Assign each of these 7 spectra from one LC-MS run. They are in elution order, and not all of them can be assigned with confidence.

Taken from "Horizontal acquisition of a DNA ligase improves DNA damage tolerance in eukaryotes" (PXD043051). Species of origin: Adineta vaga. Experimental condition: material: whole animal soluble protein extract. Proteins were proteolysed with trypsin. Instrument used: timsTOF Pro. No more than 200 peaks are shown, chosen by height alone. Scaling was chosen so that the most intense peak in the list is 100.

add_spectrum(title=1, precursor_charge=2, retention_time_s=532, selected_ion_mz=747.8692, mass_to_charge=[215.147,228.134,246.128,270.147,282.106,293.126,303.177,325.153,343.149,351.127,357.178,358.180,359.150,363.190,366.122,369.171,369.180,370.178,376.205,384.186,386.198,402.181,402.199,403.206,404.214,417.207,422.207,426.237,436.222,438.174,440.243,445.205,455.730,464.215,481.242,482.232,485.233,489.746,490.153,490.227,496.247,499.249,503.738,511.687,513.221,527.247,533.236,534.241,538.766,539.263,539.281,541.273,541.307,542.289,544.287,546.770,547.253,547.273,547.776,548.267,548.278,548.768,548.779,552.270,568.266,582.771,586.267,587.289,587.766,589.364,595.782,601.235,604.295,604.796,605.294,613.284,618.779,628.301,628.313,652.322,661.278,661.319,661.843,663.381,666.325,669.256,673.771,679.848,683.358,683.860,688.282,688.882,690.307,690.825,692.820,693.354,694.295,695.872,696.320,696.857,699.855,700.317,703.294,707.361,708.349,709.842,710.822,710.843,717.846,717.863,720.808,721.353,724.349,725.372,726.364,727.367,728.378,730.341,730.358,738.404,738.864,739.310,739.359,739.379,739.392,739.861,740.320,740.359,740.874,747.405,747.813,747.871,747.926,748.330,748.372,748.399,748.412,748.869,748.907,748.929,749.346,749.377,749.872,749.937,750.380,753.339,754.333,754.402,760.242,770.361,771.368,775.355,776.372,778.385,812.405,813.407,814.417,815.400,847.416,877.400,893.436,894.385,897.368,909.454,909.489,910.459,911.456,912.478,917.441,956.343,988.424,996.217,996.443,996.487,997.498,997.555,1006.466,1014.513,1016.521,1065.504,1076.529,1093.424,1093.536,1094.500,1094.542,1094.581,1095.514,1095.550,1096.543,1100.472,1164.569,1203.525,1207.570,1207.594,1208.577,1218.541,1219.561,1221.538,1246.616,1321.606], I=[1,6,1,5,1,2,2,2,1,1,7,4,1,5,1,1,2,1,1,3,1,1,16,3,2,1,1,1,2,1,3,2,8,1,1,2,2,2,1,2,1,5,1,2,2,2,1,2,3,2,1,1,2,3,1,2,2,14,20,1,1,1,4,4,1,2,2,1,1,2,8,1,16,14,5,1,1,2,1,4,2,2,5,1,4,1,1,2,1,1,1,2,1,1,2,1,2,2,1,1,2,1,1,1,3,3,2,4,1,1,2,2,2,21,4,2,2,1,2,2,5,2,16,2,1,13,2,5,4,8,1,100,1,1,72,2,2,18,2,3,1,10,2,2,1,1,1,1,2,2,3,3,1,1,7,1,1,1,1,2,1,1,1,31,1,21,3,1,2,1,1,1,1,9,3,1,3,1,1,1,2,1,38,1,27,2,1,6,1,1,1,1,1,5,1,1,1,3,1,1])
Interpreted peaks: none made
Assignment: unassigned

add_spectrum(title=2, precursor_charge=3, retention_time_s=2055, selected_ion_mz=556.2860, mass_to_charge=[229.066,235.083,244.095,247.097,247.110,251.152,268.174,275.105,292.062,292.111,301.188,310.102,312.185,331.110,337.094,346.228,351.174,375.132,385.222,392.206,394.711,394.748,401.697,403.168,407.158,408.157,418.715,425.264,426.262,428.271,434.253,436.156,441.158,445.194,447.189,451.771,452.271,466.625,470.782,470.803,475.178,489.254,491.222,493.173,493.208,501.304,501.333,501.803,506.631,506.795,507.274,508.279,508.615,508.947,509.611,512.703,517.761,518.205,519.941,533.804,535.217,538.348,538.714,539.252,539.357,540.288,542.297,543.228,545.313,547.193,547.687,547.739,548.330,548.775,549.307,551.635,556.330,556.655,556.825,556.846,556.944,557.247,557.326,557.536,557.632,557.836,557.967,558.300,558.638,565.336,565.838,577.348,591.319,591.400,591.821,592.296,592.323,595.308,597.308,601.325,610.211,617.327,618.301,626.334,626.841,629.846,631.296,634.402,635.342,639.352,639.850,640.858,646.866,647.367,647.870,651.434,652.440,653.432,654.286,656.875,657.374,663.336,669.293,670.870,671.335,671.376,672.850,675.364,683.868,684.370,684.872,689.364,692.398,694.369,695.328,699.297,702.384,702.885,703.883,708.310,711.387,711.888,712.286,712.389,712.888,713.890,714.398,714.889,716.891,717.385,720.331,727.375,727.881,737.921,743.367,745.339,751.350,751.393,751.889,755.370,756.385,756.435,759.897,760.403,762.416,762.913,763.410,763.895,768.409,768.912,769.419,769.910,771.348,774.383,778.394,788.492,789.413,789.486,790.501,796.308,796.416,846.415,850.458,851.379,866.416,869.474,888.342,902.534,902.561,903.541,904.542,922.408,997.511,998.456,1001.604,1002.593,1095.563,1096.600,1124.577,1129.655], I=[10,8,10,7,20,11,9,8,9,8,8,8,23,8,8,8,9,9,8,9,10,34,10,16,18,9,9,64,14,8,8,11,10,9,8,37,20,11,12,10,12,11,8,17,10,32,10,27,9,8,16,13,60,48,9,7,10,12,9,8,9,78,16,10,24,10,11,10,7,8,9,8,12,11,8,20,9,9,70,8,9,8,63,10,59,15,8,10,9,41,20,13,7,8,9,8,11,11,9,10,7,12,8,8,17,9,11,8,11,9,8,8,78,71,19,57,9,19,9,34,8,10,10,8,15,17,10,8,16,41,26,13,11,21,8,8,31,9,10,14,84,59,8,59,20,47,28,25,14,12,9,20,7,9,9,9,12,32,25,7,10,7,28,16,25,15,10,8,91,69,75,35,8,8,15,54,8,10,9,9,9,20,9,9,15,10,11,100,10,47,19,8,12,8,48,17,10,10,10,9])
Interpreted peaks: y3 at 425.264, y4 at 538.348, y5 at 651.434, y6 at 788.492, y6 2+ at 394.748, y7 at 902.534, y7 2+ at 451.771, y8 at 1001.604, y8 2+ at 501.304, y9 at 1129.655, y9 2+ at 565.336, y10 2+ at 646.866, y11 2+ at 711.387, y12 2+ at 768.409, b3 at 375.132, b11 2+ at 671.335, y5-NH3 at 634.402, y11-H2O 2+ at 702.384, y12-NH3 2+ at 759.897, b2-NH3 at 229.066, int. NE at 244.095, int. HL at 251.152, int. NEY at 407.158, int. NEYQ at 535.217, int. NEY 13C at 408.157, y7 2+ 13C at 452.271, y8 2+ 13C at 501.803, y4 13C at 539.357, y9 2+ 13C at 565.838, y10 2+ 13C at 647.367, y10 2+ 13C2 at 647.870, y5 13C at 652.440, y11-H2O 2+ 13C at 702.885, y11 2+ 13C at 711.888, y11 2+ 13C2 at 712.389, y11 2+ 13C3 at 712.888, y12-NH3 2+ 13C at 760.403, y12 2+ 13C at 768.912, y12 2+ 13C2 at 769.419, y7 13C at 903.541, y7 13C2 at 904.542
Assignment: MNEYQVNHLIVHR(+14.02)
Probability correct: 75%

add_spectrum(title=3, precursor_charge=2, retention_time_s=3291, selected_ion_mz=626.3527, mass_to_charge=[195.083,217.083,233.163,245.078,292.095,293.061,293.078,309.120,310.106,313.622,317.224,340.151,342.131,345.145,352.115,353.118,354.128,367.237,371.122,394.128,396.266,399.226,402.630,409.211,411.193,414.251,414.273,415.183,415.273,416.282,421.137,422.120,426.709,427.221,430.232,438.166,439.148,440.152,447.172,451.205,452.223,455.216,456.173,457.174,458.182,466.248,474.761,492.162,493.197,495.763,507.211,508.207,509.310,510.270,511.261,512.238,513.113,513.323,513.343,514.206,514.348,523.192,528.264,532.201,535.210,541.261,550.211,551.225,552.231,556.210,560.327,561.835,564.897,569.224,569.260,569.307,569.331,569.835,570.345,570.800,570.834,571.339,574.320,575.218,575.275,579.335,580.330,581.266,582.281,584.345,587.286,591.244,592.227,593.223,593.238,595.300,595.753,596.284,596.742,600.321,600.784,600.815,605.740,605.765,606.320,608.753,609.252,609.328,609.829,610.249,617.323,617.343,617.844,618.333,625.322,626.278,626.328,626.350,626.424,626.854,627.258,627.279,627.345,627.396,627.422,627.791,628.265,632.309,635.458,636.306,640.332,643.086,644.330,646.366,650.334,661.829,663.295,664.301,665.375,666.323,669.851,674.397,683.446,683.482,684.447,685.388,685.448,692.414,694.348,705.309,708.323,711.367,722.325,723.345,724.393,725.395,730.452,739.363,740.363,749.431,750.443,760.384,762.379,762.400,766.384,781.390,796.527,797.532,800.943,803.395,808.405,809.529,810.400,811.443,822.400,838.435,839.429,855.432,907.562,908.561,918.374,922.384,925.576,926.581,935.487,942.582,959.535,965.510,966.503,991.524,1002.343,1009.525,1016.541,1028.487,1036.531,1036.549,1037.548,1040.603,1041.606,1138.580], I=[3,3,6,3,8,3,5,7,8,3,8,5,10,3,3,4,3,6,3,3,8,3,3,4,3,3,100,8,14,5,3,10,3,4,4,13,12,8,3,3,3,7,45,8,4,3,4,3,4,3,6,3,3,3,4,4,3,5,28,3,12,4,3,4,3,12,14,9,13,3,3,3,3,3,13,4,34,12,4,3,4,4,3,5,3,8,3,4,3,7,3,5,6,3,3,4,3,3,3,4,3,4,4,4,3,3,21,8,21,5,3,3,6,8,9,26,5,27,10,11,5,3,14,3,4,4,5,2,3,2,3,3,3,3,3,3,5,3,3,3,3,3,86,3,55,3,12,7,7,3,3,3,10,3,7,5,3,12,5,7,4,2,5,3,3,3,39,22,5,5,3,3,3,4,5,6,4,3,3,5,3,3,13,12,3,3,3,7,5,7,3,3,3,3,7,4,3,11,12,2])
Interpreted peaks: none made
Assignment: no confident match

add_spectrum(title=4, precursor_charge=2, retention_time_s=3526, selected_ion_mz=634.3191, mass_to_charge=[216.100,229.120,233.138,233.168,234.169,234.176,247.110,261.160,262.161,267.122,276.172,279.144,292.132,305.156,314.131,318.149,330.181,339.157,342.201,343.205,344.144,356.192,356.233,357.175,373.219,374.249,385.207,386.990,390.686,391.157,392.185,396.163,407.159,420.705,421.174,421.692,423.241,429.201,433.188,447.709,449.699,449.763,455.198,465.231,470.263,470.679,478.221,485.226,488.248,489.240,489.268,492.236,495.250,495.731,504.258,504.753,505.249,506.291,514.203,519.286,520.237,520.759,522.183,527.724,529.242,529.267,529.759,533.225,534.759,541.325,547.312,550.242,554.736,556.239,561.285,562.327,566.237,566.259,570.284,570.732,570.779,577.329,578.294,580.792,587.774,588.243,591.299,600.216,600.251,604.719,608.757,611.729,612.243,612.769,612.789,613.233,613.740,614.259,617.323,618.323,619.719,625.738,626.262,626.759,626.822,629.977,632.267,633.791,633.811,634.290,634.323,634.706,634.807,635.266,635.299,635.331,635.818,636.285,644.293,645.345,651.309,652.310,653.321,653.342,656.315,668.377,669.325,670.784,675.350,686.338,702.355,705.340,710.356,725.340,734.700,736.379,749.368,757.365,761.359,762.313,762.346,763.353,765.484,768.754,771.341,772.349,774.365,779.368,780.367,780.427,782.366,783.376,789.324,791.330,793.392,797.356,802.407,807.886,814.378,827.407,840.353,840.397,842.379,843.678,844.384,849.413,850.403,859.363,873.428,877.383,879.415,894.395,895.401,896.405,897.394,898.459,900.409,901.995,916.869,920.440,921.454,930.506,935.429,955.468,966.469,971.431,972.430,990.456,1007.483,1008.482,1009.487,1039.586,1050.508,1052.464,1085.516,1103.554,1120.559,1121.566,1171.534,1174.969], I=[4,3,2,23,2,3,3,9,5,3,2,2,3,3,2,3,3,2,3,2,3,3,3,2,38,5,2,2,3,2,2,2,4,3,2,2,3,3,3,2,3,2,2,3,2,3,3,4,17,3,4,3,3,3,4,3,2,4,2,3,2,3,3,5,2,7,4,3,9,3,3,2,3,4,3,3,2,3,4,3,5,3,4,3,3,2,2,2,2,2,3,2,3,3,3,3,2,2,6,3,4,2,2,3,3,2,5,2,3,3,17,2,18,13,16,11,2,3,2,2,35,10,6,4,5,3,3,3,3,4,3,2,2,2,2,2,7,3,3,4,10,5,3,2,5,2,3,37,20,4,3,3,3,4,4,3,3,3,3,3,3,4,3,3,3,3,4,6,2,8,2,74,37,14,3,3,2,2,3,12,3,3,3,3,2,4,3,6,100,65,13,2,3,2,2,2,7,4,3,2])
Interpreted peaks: none made
Assignment: none found

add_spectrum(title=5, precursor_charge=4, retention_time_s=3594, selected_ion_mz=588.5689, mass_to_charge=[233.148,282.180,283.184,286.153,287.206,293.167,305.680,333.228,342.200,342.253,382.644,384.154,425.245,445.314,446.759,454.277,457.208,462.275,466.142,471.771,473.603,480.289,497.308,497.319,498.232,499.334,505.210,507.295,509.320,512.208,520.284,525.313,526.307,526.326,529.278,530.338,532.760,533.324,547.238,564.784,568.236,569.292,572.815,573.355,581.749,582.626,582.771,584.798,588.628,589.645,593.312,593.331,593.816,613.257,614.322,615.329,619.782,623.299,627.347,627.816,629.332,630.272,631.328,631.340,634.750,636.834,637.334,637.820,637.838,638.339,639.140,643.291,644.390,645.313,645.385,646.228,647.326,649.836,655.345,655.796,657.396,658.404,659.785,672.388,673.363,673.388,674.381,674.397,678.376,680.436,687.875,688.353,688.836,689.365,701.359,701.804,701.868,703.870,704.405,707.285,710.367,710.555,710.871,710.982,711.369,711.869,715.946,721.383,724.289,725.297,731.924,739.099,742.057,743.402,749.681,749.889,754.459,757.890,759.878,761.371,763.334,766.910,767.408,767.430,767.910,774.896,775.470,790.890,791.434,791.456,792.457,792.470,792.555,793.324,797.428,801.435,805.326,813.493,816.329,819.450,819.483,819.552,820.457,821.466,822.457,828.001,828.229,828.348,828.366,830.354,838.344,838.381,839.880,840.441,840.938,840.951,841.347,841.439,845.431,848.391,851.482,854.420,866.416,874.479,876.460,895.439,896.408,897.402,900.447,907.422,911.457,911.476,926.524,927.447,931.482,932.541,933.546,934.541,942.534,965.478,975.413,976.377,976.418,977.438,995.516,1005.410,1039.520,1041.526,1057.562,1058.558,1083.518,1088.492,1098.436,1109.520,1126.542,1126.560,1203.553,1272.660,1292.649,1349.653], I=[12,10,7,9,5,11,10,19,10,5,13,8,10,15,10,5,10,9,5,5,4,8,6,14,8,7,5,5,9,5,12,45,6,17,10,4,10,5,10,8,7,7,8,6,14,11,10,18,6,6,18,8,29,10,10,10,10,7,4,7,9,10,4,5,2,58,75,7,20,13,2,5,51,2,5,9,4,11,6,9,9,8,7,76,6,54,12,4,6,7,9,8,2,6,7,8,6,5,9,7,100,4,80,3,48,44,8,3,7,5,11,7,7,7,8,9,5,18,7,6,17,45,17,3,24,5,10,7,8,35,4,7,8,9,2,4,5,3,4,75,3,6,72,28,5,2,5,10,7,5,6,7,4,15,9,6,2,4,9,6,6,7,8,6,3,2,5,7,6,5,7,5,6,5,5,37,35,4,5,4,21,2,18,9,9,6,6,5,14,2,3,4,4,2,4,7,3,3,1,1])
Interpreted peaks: y3 at 445.314, y5 at 657.396, y6 at 813.493, y7 at 942.534, y7 2+ at 471.771, y8 at 1057.562, y8 2+ at 529.278, y9 2+ at 593.312, y10 at 1272.660, y10 2+ at 636.834, y11 2+ at 710.367, y12 2+ at 766.910, y13 2+ at 840.441, b4 at 454.277, b5 at 525.313, b6 at 672.388, b7 at 819.450, b8 at 932.541, y8-H2O 2+ at 520.284, y9-NH3 2+ at 584.798, y10-H2O 2+ at 627.816, y11-H2O 2+ at 701.359, y12-H2O 2+ at 757.890, b5-H2O at 507.295, b6-NH3 at 655.345, b7-H2O at 801.435, b13-NH3 2+ at 761.371, a5 at 497.319, a6 at 644.390, a7 at 791.456, int. DERP at 498.232, y10 2+ 13C at 637.334, y10 2+ 13C2 at 637.838, y10 2+ 13C3 at 638.339, y5 13C at 658.404, b6 13C at 673.388, b6 13C2 at 674.397, y11 2+ 13C at 710.871, y11 2+ 13C2 at 711.369, y11 2+ 13C3 at 711.869, y12 2+ 13C at 767.408, y12 2+ 13C2 at 767.910, a7 13C at 792.457, b7 13C at 820.457, b7 13C2 at 821.466, y13 2+ 13C at 840.938, y13 2+ 13C2 at 841.439, b8 13C at 933.546, b8 13C2 at 934.541, y8 13C at 1058.558
Assignment: RPLSAFFLFSQDERPDIK(+57.02)K
Probability correct: 65%
Not ruled out: RPLSAFFLFSQDERPDIKK(+57.02), probability 5%
Same sequence; the site is what is uncertain.

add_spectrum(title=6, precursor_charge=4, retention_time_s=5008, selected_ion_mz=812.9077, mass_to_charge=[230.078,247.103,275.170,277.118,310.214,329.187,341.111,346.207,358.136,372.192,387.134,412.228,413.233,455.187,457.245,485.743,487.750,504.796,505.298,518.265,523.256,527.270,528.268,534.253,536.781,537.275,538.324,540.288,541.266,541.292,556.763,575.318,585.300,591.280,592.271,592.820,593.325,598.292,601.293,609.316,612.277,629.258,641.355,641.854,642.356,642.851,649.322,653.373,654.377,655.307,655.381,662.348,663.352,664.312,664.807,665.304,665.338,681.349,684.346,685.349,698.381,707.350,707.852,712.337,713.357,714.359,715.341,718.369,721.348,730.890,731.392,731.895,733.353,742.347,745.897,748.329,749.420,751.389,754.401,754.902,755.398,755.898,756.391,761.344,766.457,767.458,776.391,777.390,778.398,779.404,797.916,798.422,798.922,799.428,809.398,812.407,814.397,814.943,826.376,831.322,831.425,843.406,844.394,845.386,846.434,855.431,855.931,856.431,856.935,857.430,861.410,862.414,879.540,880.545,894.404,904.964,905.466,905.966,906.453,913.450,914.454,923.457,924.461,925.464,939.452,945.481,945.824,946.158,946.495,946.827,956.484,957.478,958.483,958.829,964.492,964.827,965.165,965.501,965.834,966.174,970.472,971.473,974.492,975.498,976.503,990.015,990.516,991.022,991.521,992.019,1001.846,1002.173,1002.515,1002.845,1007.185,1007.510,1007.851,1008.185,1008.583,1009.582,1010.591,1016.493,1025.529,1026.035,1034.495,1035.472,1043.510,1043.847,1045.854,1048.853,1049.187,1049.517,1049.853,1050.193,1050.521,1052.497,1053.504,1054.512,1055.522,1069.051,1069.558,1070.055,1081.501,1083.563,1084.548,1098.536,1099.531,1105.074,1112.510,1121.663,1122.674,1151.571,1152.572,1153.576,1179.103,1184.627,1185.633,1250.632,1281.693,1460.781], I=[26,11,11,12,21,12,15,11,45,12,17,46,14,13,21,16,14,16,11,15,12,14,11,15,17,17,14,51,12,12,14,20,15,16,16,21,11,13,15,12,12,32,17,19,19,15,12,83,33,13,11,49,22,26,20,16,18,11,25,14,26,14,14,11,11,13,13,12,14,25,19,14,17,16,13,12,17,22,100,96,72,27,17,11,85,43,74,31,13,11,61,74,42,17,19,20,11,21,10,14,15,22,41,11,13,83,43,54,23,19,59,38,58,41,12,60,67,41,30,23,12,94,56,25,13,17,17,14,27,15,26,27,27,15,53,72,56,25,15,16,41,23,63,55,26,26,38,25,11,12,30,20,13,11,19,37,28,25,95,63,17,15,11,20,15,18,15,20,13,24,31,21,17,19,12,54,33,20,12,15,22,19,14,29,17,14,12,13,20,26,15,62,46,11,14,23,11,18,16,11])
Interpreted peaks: y3 at 275.170, y4 at 412.228, y5 at 540.288, y6 at 653.373, y7 at 766.457, y9 at 1008.583, y9 2+ at 504.796, y13 2+ at 754.401, y14 2+ at 797.916, y15 2+ at 855.431, y16 2+ at 904.964, y18 2+ at 990.015, y19 2+ at 1025.529, y20 2+ at 1069.051, y23 3+ at 831.425, y27 3+ at 945.481, y28 3+ at 964.492, y29 3+ at 1007.185, b2 at 230.078, b3 at 358.136, b9 at 894.404, b11 at 1112.510, b11 2+ at 556.763, b3-NH3 at 341.111, b15-NH3 2+ at 712.337, int. PE(+14.02)C(+57.02)VE(+14.02)V at 742.347, y4 13C at 413.233, y9 2+ 13C at 505.298, y5 13C at 541.292, y6 13C at 654.377, y6 13C2 at 655.381, y13 2+ 13C at 754.902, y13 2+ 13C2 at 755.398, y13 2+ 13C3 at 755.898, y7 13C at 767.458, y14 2+ 13C at 798.422, y14 2+ 13C2 at 798.922, y14 2+ 13C3 at 799.428, y15 2+ 13C at 855.931, y15 2+ 13C2 at 856.431, y15 2+ 13C3 at 856.935, y16 2+ 13C at 905.466, y16 2+ 13C2 at 905.966, y28 3+ 13C at 964.827, y28 3+ 13C2 at 965.165, y28 3+ 13C3 at 965.501, y18 2+ 13C at 990.516, y18 2+ 13C2 at 991.022, y18 2+ 13C3 at 991.521, y9 13C at 1009.582, y9 13C2 at 1010.591, y19 2+ 13C at 1026.035, y20 2+ 13C at 1069.558, y20 2+ 13C2 at 1070.055
Assignment: NDQGGTALHFASAGIVDSPE(+14.02)C(+57.02)VE(+14.02)VLLQHGAK
Probability correct: 30%

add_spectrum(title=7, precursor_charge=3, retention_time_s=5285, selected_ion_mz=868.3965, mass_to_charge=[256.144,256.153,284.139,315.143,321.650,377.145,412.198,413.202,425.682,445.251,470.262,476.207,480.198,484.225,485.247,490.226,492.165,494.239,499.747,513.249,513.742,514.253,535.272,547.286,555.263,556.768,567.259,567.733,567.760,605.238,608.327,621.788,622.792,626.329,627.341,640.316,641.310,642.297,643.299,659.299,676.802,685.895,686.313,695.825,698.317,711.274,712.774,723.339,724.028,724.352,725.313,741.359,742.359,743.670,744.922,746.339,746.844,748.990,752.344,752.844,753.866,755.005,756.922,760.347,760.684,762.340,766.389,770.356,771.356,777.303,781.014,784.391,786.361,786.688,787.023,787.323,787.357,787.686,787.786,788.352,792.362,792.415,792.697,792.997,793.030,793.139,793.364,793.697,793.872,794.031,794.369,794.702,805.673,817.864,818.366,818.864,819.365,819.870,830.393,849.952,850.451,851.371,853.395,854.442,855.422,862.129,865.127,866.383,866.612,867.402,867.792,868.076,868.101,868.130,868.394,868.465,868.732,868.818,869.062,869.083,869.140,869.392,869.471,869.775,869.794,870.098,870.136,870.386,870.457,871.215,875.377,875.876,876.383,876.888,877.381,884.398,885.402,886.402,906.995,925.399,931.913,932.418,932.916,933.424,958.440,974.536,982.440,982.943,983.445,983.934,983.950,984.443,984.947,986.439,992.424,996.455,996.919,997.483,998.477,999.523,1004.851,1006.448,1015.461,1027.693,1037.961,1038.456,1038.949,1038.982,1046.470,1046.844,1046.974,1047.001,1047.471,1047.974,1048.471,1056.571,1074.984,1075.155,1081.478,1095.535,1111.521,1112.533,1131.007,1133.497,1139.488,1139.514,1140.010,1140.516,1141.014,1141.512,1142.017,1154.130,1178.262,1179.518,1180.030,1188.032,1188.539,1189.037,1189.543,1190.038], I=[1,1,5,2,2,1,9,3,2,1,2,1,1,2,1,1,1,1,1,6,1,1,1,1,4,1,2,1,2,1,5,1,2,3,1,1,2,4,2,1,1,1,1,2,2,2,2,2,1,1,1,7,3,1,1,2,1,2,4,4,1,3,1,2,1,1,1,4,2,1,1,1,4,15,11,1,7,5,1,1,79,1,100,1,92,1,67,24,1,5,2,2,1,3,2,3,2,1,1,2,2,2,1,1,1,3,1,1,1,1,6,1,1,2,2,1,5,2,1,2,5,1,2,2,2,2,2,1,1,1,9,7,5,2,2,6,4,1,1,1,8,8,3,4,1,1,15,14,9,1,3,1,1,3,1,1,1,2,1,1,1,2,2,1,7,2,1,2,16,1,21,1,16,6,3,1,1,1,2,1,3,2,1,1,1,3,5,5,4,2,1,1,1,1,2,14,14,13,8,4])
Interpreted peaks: none made
Assignment: unassigned